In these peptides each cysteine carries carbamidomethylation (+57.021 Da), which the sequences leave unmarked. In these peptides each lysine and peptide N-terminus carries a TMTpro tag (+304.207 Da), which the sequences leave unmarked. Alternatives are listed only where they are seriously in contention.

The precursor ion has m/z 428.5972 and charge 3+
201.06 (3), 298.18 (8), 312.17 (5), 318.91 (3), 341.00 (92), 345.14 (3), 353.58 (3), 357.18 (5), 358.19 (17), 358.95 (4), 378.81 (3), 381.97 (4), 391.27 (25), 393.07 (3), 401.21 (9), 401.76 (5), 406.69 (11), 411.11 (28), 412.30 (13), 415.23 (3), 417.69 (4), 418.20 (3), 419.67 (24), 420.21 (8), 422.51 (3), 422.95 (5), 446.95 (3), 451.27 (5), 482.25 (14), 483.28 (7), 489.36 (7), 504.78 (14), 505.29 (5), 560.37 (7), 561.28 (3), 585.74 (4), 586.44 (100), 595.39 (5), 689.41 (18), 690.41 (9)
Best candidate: LAAELAVHR 0.99
PTMs: only the fixed ones
Chemical formula: C51[13C]7H99N15[15N]2O15
Theoretical neutral mass: 1282.7682 Da
Precursor mass error: +1.2 ppm
Explained intensity: 22%
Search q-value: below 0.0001
Source protein: Transcriptional regulator, GntR family (KY5_0931, A0A291Q2K1)
Location: 104-112
Precursor neutral mass: 1282.770 Da
Peak annotations: 298.18 is y5++; 312.17 is y2; 401.76 is b5++; 411.11 is y3; 418.20 is b1; 482.25 is y4; 489.36 is b2; 560.37 is b3; 595.39 is y5; 689.41 is b4; 690.41 is b4 isotope

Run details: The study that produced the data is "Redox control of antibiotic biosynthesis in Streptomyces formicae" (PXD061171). The sample analysed here came from Streptomyces formicae. Sample conditions: material: whole-cell biomass; medium: SFM agar; time: 5 days growth. Proteins were proteolysed with trypsin. Precursors were fragmented using CID; instrument: Orbitrap Eclipse. The fragment scans are low resolution (about ±0.5 m/z).